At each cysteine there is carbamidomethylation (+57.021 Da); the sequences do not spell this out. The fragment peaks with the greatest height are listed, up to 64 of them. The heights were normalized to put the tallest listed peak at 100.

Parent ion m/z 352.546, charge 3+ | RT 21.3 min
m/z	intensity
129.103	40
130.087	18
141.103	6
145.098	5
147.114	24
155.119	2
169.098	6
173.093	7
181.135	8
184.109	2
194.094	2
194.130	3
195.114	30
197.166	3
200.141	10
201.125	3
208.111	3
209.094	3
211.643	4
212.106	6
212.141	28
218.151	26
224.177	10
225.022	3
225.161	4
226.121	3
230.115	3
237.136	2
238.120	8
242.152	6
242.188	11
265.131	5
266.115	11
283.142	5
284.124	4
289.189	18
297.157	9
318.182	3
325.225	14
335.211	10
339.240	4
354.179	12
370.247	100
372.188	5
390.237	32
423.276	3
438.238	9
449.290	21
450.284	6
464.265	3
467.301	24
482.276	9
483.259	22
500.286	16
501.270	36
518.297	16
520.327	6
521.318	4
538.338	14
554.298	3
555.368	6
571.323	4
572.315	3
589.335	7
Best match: KLQPAQTAAK 99%
Modifications: none
Bond coverage: 9 of 9
Precursor neutral mass: 1054.616 Da
Residues whose order the peaks leave open: none
What each peak is:
129.103  y1-H2O
130.087  y1-NH3
141.103  PA-CO internal
145.098  y3++
147.114  y1
169.098  PA internal
173.093  TA internal
200.141  y2-H2O
201.125  y2-NH3
212.106  QT-H2O internal
218.151  y2
224.177  b2-H2O
225.161  b2-NH3
226.121  QP internal
230.115  QT internal
242.152  LQ internal
242.188  b2
289.189  y3
297.157  QPA internal
370.247  b3
372.188  AQTA internal
390.237  y4
449.290  b4-H2O
464.265  y9++
467.301  b4
500.286  y5-H2O
501.270  y5-NH3
518.297  y5
520.327  b5-H2O
538.338  b5
571.323  y6-H2O
589.335  y6

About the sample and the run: Sample: Homo sapiens. The peptides result from digestion with trypsin. Fragmentation: HCD.